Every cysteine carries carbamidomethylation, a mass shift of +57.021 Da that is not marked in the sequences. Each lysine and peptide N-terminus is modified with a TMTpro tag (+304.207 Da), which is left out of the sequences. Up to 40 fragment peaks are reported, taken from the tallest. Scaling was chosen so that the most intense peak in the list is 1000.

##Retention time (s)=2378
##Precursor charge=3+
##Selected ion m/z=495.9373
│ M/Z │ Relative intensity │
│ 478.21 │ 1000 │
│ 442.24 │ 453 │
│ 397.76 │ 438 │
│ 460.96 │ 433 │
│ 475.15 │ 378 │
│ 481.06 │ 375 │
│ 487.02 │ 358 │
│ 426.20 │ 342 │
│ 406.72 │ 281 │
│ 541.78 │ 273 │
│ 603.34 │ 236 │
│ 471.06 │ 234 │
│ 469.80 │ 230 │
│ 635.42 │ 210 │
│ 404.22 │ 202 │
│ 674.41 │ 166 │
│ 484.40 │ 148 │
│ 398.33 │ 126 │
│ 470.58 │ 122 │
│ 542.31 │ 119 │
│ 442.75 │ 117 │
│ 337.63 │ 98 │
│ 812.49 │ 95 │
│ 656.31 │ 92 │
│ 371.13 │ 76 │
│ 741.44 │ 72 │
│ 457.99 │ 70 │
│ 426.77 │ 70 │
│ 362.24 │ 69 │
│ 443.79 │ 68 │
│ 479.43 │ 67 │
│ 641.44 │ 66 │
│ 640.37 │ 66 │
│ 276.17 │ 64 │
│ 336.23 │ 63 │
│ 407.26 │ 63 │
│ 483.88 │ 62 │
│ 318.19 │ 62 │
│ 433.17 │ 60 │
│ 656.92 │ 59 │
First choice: ATYTAAQAQTR (prob. 0.99)
Modifications: only the fixed ones | Molecular formula: C57[13C]7H105N17[15N]2O21 | Calculated mass: 1484.7908 Da | Matched intensity: 37% | Observed mass: 1484.790 Da
Fragment ions: 276.17 y_2+ | 337.63 y_6++ | 397.76 b_5-H2O++ | 404.22 y_3+ | 406.72 b_5++ | 442.24 b_6++ | 475.15 y_4+ | 541.78 b_8++ | 603.34 y_5+ | 640.37 b_3+ | 674.41 y_6+ | 741.44 b_4+ | 812.49 b_5+

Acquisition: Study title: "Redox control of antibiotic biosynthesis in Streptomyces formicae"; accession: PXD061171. Sample: Streptomyces formicae. The sample: material: whole-cell biomass; medium: SFM agar; time: 5 days growth. Proteolytic enzyme: trypsin. Precursors were fragmented using CID; instrument: Orbitrap Eclipse. Expect fragment mass errors of up to 0.5 m/z.